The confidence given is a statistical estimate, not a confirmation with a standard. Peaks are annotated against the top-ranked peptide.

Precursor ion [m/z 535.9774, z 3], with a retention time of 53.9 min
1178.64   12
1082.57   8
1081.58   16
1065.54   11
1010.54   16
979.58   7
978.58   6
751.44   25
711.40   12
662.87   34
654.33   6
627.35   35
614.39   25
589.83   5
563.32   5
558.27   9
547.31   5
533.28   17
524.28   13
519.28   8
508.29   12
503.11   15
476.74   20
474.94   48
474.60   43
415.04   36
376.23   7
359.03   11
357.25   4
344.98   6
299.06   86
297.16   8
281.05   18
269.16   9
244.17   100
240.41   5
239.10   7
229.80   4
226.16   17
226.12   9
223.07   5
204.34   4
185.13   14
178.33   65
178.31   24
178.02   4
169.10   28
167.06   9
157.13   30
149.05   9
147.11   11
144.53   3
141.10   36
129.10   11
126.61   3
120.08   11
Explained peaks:
y1 +K: 147.11
y2 +P: 244.17
y3 +L: 357.25
y6 +GSL: 614.39
y7 +H: 751.44
y7++: 376.23
y9 +NL: 978.58
y10++ +F: 563.32
y12++ +GA: 627.35
y13++ +A: 662.87
y14++ +P: 711.40
y14+++: 474.60
b2 +LA: 185.13
y1-H2O: 129.10
y2-H2O: 226.16
a2: 157.13
int(PAG): 226.12
int(APAG): 297.16
int(PAGAFN): 558.27
immonium F: 120.08
y14+++ iso1: 474.94
ID: LAPAGAFNLHGSLLPK [99%]
PTMs: none | Elemental formula: C75H120N20O19 | Theoretical neutral mass: 1604.9039 Da | Precursor error: +4.0 ppm | Bonds covered: 10 of 15 | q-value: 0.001 | Residues the ladder does not order: L1-A2, G5-A6, N8-L9, G11-L13

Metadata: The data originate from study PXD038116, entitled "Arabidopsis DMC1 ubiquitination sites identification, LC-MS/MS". Conditions of this sample: organism: Arabidopsis thaliana; material: recombinant DMC1 protein purified from Escherichia coli; treatment: in vitro ubiquitination assay. Proteins were cut into peptides with trypsin. Instrument used: Orbitrap Fusion Lumos.